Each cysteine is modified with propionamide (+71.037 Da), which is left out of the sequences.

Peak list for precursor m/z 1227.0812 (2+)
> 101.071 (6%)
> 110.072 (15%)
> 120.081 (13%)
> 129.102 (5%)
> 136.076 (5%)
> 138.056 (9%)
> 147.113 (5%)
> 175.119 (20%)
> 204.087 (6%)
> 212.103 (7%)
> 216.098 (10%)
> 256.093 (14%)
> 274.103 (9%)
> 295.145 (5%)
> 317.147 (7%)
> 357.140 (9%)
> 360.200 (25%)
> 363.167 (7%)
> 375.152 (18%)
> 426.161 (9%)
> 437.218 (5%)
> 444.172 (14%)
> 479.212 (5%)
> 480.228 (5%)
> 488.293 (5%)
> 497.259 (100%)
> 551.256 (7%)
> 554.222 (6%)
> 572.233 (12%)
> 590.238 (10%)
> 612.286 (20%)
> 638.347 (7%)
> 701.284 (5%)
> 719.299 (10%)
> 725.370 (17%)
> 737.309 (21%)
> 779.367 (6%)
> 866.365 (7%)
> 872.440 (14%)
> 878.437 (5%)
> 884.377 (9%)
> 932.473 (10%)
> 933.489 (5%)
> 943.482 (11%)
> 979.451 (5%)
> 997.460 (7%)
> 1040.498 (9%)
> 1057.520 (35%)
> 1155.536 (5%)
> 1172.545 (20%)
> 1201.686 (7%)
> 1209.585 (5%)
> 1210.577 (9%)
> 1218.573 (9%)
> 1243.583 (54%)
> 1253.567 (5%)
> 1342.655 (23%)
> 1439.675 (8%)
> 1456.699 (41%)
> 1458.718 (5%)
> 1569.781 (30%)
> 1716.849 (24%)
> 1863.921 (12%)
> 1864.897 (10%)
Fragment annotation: 101.071 [immonium Q], 110.072 [immonium H], 120.081 [immonium F], 175.119 [y1], 216.098 [int. SQ], 256.093 [b3-H2O], 274.103 [b3], 295.145 [int. FF], 317.147 [int. TSQ], 357.140 [b4-H2O], 360.200 [y3], 363.167 [int. SQF], 375.152 [b4], 444.172 [b5-H2O], 480.228 [y4-NH3], 497.259 [y4], 572.233 [b6-H2O], 590.238 [b6], 612.286 [y5], 719.299 [b7-H2O], 725.370 [y6], 737.309 [b7], 866.365 [b8-H2O], 872.440 [y7], 884.377 [b8], 943.482 [y8], 979.451 [b9-H2O], 997.460 [b9], 1040.498 [y9-NH3], 1057.520 [y9], 1172.545 [y10], 1210.577 [b11], 1218.573 [parent-NH3^2+], 1243.583 [y11], 1342.655 [y12], 1439.675 [y13-NH3], 1456.699 [y13], 1569.781 [y14], 1716.849 [y15], 1863.921 [y16]
Candidate: DSATSQFFLNVADNAFLDHGQR, very high
Modifications: none | Chemical formula: C107H157N31O36 | Mass error: +2.9 ppm | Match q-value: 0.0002 | Measured neutral mass: 2452.148 Da

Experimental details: Peptides were produced with trypsin as the protease. The instrument used was Q Exactive.